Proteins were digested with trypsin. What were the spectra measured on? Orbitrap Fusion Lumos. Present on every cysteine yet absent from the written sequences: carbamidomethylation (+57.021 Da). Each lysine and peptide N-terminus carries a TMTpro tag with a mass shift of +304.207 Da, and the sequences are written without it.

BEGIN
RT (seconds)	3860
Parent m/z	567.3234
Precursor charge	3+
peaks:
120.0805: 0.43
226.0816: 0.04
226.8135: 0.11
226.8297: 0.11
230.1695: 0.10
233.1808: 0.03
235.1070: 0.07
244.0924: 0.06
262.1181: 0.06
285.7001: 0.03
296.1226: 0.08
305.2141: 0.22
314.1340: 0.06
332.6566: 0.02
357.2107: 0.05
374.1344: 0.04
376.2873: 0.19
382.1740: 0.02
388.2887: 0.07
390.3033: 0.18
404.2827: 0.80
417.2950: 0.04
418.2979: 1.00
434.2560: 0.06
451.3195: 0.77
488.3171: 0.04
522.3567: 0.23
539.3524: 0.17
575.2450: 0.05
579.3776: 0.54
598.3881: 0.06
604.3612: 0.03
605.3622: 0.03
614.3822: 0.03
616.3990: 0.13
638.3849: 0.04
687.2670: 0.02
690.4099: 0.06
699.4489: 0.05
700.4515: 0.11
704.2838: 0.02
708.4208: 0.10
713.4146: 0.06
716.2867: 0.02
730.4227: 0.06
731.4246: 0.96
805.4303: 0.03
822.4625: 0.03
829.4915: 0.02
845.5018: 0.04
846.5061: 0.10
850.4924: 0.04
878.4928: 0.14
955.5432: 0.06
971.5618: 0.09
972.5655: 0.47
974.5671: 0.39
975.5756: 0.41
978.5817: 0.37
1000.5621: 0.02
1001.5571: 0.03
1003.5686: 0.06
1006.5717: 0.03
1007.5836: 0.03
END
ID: LPTDFNEGAK (confidence 99%)
Modified residues: only the fixed ones
Calculated mass: 1698.9438 Da
Measured neutral mass: 1698.948 Da
What each peak is:
418.2979	b1
731.4246	b4
451.3195	y1
579.3776	y3
120.0805	immonium F
522.3567	y2
305.2141	cleaved tag
390.3033	a1
878.4928	b5
616.3990	b3
708.4208	y4
296.1226	internal PTD-H2O
690.4099	y4-H2O
244.0924	internal NE
713.4146	b4-H2O
598.3881	b3-H2O
314.1340	internal PTD
262.1181	internal FN
575.2450	internal PTDFN
226.0816	internal NE-H2O
850.4924	a5
822.4625	y5
805.4303	y5-NH3
704.2838	internal PTDFNE